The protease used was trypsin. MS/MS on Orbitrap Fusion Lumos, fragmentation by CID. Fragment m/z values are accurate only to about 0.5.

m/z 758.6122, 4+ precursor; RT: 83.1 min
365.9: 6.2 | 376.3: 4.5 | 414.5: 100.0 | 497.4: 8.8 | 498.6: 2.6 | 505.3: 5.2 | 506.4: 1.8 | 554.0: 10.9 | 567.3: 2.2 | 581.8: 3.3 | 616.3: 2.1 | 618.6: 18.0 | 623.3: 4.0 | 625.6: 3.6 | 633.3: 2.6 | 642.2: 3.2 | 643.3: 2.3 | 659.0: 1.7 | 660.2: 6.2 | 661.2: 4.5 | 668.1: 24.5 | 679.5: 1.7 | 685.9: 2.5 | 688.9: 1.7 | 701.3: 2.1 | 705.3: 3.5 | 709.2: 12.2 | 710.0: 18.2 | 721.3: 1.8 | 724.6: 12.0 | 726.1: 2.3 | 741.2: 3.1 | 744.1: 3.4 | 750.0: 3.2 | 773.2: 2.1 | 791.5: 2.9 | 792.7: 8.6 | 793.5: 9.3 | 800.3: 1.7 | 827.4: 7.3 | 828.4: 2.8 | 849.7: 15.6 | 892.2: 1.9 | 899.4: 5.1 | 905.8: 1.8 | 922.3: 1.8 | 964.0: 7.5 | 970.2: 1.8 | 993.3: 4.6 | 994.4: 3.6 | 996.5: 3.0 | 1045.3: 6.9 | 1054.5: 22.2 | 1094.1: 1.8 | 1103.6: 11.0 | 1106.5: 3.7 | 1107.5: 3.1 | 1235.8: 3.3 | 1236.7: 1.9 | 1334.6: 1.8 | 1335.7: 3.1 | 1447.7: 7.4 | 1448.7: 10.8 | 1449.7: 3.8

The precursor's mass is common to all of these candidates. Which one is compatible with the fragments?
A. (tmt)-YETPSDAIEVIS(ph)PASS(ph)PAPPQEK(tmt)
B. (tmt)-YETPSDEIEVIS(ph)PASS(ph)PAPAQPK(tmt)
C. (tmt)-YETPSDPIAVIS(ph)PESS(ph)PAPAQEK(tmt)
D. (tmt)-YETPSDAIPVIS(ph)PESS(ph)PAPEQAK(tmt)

A
Matching b and y ions: 21 for A, 3 for B, 6 for C and 6 for D.

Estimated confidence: probable, 90%
Other contenders: (tmt)-YETPSDAIEVIS(ph)PAS(ph)SPAPPQEK(tmt) (unlikely, 5%)
Peak annotations for the leading candidate: {"y1 +K(tmt)": 376.3, "y2 +E": 505.3, "y3 +Q": 633.3, "y5 +PP": 827.4, "y5++": 414.5, "y8++ +S(ph)PA": 581.8, "y11++ +PAS": 709.2, "y12++ +S(ph)": 792.7, "y13++ +I": 849.7, "b3 +(tmt)-YET": 623.3, "b7": 993.3, "b7++": 497.4, "b8 +I": 1106.5, "b8++": 554.0, "b9++ +E": 618.6, "b10++ +V": 668.1, "b11 +I": 1447.7, "b11++": 724.6, "b18-H3PO4++": 1054.5, "y2 13C": 506.4, "y5 13C": 828.4, "b7 13C": 994.4}